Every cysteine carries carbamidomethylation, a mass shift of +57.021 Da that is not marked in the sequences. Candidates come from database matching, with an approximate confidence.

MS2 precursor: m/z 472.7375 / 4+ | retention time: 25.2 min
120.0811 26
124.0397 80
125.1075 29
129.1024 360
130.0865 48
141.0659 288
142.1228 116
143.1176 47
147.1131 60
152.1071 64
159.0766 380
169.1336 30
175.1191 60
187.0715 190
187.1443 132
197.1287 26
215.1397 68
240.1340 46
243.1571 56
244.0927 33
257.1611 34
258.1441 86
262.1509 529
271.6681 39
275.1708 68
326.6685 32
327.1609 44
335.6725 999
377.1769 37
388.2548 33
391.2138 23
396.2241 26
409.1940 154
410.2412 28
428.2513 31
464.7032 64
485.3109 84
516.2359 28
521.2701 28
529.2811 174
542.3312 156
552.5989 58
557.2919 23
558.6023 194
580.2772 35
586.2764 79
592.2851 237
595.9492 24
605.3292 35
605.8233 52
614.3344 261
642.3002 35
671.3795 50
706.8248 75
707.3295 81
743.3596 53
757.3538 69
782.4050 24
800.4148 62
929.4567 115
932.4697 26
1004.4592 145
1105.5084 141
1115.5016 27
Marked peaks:
* 175.1191 = y1
* 262.1509 = y2
* 377.1769 = y3
* 335.6725 = y5(2+)
* 642.3002 = y11(2+)
* 558.6023 = y14(3+)
* 592.2851 = y15(3+)
* 215.1397 = b2
* 326.6685 = y5-18(2+)
* 327.1609 = y5-17(2+)
* 197.1287 = b2-18
* 187.1443 = a2
* 409.1940 = internal N(deam)HR
* 120.0811 = imm. F
Assignment: LTSFRPVACAN(deam)HRDSR
Confidence in the match: strong, 85%
Modifications: deamidation on N11
Elemental formula: C78H126N28O25S
Calculated mass: 1886.9170 Da
Backbone bonds with an ion: 7 of 15
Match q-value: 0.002
From protein: Beta-crystallin A4 (CRYBA4, P11842)
Position in protein: 105-120
Protein's organism: Bos taurus

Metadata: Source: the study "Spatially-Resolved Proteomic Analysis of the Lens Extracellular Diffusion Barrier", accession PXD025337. Species sampled: Bos taurus. Recorded for this sample: material: lens cortex (laser capture microdissected). The peptides result from digestion with trypsin. Mass spectrometer Q Exactive Plus, fragmentation HCD.